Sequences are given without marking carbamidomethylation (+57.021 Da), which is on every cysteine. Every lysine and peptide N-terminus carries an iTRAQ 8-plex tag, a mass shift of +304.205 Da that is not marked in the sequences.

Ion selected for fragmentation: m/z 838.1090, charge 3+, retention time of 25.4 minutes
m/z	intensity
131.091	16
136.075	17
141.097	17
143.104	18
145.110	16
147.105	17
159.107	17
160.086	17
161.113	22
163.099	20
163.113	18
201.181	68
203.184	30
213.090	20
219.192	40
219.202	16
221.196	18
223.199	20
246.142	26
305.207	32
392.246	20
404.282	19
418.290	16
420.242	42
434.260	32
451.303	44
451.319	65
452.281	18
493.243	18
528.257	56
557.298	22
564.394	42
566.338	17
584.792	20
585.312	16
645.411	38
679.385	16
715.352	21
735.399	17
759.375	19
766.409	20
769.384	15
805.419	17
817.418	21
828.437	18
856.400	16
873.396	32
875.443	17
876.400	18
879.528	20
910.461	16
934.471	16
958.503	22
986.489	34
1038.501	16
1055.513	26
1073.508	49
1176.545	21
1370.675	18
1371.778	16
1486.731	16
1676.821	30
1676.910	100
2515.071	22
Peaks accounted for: 451.319 is y1 | 564.394 is y2 | 879.528 is y5 | 420.242 is b1 | 557.298 is b2 | 873.396 is b5 | 986.489 is b6 | 1073.508 is b7 | 715.352 is b11++ | 1486.731 is b12 | 1055.513 is b7-H2O | 528.257 is b7-H2O++ | 584.792 is b8-H2O++ | 392.246 is a1
Sequences that fit:
#1 DHSDNLSLAGDGFDTVIK (confidence 99%)
Calculated monoisotopic mass: 2511.3067 Da | Intensity explained: 29% | Bonds covered: 10 of 17 | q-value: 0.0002

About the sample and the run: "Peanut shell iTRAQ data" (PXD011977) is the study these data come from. The specimen is from Arachis hypogaea. Conditions of this sample: run type: fraction series; material: shell; extract: high-pH reversed-phase peptide fraction; itraq channels: mixed treatment conditions. The peptides result from digestion with trypsin. These spectra were measured on TripleTOF 5600.